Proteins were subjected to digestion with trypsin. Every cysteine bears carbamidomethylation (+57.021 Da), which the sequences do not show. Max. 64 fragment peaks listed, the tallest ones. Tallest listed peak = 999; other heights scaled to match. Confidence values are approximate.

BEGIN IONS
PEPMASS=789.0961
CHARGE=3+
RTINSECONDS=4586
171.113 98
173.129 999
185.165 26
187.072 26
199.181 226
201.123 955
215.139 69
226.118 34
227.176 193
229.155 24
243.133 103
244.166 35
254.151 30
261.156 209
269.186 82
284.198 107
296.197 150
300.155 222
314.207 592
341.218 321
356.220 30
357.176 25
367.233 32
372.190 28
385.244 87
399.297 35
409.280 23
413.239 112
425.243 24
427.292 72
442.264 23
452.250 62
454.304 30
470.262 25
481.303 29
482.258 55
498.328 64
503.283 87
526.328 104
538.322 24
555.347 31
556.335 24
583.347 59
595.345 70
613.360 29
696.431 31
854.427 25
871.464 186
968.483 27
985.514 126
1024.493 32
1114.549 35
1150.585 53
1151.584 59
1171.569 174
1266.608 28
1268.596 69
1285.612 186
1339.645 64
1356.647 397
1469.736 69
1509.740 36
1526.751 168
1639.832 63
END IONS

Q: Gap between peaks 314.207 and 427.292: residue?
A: They sit 113.085 apart, and that matches leucine or isoleucine (L/I) (residue mass 113.084).

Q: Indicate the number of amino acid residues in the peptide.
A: 22 residues long.

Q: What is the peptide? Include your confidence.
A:
  TVLLEGILGIANGENPRDLENK, 99%

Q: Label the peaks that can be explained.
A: int(GI) at 171.11; a2 at 173.13; int(EG) at 187.07; int(LL-CO) at 199.18; b2 at 201.12; int(LE-CO) at 215.14; int(LL) at 227.18; int(LE) at 243.13; y2 at 261.16; int(GIL) at 284.20; b3-H2O at 296.20; int(LEG) at 300.16; b3 at 314.21; int(GILG) at 341.22; int(LLE) at 356.22; int(LEN) at 357.18; y3-H2O at 372.19; a4 at 399.30; b4-H2O at 409.28; int(LLEG) at 413.24; b4 at 427.29; y4 at 503.28; b5-H2O at 538.32; b5 at 556.34; b6-H2O at 595.35; b6 at 613.36; y7 at 871.46; y8-NH3 at 968.48; y8 at 985.51; y9 at 1114.55; y10 at 1171.57; y11-NH3 at 1268.60; y11 at 1285.61; y12 at 1356.65; y13 at 1469.74; y14-NH3 at 1509.74; y14 at 1526.75; y15 at 1639.83

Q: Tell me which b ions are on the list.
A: b2, b3, b4, b5 and b6.

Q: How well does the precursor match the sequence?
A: The computed m/z is 789.0956; the error is therefore +0.7 ppm.